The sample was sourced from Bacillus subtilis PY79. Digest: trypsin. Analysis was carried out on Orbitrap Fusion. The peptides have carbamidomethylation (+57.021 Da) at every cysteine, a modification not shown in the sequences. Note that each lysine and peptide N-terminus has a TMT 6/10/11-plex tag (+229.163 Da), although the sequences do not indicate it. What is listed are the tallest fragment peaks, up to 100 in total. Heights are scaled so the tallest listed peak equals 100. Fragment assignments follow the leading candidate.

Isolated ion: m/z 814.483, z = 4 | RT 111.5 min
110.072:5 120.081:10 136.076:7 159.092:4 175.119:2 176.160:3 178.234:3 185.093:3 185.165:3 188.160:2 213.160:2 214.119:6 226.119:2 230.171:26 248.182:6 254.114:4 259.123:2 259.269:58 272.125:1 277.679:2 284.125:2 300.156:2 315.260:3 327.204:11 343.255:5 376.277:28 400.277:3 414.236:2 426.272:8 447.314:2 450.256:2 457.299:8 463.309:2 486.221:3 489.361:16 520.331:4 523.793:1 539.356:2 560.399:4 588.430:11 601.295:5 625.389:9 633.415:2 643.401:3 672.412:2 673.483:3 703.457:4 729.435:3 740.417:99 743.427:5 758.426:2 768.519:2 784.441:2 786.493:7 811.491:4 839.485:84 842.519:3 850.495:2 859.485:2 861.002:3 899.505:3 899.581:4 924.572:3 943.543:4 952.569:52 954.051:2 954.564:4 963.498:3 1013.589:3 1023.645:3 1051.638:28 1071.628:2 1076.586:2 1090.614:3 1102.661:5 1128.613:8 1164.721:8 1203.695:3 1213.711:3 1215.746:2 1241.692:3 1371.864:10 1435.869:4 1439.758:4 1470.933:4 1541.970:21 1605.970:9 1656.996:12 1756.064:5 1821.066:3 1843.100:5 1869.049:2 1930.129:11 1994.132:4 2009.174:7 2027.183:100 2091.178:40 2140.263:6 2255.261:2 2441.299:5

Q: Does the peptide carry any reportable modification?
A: Yes. Modification entry: oxidation on M21.

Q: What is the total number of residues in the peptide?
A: It contains 25 residues.

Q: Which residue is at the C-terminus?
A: Lysine (K)

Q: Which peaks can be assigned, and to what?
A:
| m/z | ion |
|---|---|
| 376.277 | y1 +K |
| 489.361 | y2 +I |
| 588.430 | y3 +V |
| 703.457 | y4 +D |
| 850.495 | y5 +M[Oxidation] |
| 1435.869 | y8 +KDI |
| 1605.970 | y10 +AV |
| 861.002 | y11^2 +D |
| 954.051 | y13^2 +SV |
| 1994.132 | y14 +S |
| 2091.178 | y15 +P |
| 343.255 | b1 +I |
| 400.277 | b2 +G |
| 457.299 | b3 +G |
| 625.389 | b5 +PA |
| 740.417 | b6 +D |
| 839.485 | b7 +V |
| 952.569 | b8 +L |
| 1051.638 | b9 +V |
| 1164.721 | b10 +I |
| 786.493 | y5-CH4SO |
| 899.581 | y6-CH4SO |
| 1371.864 | y8-CH4SO |
| 1470.933 | y9-CH4SO |
| 1541.970 | y10-CH4SO |
| 1656.996 | y11-CH4SO |
| 1756.064 | y12-CH4SO |
| 1843.100 | y13-CH4SO |
| 1930.129 | y14-CH4SO |
| 2027.183 | y15-CH4SO |
| 2140.263 | y16-CH4SO |
| 315.260 | a1 |
| 811.491 | a7 |
| 924.572 | a8 |
| 1023.645 | a9 |
| 185.093 | int PS |
| 185.165 | int VL-CO |
| 213.160 | int VL |
| 226.119 | int GPA |
| 254.114 | int PSS-H2O |
| 272.125 | int PSS |
| 284.125 | int PAD |
| 486.221 | int PSSVD |
| 643.401 | int DAVK |
| 230.171 | cleaved tag |

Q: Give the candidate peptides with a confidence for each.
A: IGGPADVLVIPSSVDAVKDIM[Oxidation]DVIK, probability 90%